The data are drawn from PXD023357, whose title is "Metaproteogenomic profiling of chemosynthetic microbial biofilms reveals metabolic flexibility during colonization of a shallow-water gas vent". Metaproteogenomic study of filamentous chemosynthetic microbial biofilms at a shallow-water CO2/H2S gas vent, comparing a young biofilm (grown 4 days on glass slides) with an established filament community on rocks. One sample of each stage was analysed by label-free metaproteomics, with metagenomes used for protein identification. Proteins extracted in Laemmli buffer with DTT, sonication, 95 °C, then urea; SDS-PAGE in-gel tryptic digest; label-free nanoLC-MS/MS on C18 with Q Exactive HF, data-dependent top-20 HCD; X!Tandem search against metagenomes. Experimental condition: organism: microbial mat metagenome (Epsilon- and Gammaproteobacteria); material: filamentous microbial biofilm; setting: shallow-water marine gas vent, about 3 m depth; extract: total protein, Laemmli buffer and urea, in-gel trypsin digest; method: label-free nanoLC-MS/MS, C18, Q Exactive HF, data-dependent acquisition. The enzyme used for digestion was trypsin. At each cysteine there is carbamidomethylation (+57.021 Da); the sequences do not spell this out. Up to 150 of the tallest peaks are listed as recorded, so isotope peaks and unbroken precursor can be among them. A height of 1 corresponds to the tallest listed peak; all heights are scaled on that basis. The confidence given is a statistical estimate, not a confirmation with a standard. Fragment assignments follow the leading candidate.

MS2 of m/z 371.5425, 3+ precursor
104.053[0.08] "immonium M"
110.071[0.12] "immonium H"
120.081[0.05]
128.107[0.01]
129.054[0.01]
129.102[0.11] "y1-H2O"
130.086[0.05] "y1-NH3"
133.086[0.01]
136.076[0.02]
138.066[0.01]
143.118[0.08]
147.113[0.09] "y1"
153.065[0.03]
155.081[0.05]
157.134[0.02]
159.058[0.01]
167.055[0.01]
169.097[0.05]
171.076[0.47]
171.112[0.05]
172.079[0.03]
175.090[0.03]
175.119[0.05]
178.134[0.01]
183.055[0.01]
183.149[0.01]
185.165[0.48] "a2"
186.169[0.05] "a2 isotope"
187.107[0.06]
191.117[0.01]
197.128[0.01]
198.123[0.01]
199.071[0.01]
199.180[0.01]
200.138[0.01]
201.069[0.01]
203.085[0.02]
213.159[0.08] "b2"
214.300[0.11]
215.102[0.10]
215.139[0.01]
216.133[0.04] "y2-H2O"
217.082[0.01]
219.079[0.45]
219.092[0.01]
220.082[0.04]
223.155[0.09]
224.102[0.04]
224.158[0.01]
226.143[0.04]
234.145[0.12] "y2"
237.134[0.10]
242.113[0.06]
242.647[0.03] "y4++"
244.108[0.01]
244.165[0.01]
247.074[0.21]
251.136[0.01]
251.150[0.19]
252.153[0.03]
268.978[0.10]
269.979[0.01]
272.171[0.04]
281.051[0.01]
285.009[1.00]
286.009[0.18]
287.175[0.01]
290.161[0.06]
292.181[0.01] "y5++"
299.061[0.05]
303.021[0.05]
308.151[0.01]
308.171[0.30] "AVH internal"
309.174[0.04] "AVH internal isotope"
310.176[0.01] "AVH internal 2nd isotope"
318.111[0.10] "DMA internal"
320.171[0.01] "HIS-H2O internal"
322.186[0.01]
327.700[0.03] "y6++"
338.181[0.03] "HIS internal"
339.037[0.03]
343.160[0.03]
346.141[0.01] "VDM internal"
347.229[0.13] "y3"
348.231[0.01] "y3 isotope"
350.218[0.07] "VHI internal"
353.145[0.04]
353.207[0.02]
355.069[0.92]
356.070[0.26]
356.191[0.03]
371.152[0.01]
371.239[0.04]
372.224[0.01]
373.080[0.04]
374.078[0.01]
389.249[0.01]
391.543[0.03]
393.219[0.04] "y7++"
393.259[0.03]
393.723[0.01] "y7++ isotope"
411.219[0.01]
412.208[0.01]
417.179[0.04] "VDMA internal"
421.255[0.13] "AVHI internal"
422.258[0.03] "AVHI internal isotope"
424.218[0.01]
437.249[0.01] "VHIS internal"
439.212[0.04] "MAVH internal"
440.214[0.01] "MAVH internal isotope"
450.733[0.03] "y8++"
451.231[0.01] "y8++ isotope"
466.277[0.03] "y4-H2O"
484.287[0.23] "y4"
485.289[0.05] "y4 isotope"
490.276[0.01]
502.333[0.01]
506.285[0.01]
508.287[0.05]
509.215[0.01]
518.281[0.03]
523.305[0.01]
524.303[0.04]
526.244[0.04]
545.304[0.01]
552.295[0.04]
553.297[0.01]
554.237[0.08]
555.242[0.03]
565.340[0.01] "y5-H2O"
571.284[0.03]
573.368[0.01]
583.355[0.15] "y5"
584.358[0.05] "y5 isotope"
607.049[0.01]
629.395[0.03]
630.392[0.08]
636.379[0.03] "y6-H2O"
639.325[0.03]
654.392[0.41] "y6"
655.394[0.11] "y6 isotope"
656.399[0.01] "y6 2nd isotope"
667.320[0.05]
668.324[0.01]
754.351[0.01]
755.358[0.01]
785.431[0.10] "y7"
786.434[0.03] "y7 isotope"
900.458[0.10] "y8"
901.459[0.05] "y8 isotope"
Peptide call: LVDMAVHISK (99%)
Calculated mass: 1111.6060 Da
Precursor mass error: -0.3 ppm
Matched intensity: 37%
Observed mass: 1111.606 Da